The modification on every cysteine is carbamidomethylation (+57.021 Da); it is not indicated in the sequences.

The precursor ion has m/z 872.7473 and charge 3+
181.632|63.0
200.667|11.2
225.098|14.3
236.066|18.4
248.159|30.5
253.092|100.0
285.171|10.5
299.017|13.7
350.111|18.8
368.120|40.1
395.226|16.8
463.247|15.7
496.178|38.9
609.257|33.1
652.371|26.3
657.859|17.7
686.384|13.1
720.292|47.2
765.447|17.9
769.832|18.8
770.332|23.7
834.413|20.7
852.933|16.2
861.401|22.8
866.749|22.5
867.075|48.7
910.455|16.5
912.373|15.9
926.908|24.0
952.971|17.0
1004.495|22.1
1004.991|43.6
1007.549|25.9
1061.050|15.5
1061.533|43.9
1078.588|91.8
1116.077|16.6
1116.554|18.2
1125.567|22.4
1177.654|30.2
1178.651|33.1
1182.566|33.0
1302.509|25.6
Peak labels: 248.159 y2+ +TK | 395.226 y3+ +F | 652.371 y6+ +SGL | 765.447 y7+ +L | 1007.549 y9+ +NQ | 1078.588 y10+ +A | 1177.654 y11+ +V | 657.859 y12++ +H | 852.933 y15++ +FEN | 910.455 y16++ +D | 1004.495 y18++ +ST | 1061.050 y19++ +L | 1182.566 y21++ +DQ | 253.092 b2+ +DH | 368.120 b3+ +D | 496.178 b4+ +Q | 609.257 b5+ +L | 912.373 b8+ +STD | 1302.509 b11+ +FEN | 720.292 b12++ +H | 769.832 b13++ +V | 1116.077 y20-H2O++ | 1116.554 y20-NH3++ | 350.111 b3-H2O+ | 225.098 a2+ | 866.749 parent-H2O+++ | 867.075 parent-NH3+++ | 770.332 b13++ 13C | 1004.991 y18++ 13C | 1178.651 y11+ 13C
Peptide call: DHDQLSTDFENHVANQLSGLFTK
Confidence: near certain, 99%
Runners-up: n/a
PTMs: none | Theoretical neutral mass: 2615.2252 Da | Precursor mass error: -2.0 ppm | Explained intensity: 76% | Taxon: Saccharomyces cerevisiae | Neutral mass: 2615.220 Da | Residues whose order the peaks leave open: D1-H2, S6-T7, F9-N11, N15-Q16, S18-L20, T22-K23

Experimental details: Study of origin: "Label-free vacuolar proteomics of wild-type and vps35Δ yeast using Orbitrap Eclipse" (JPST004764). Taxonomy: Saccharomyces cerevisiae. The proteins underwent trypsin digestion. Instrument: Orbitrap Eclipse; fragmentation: HCD.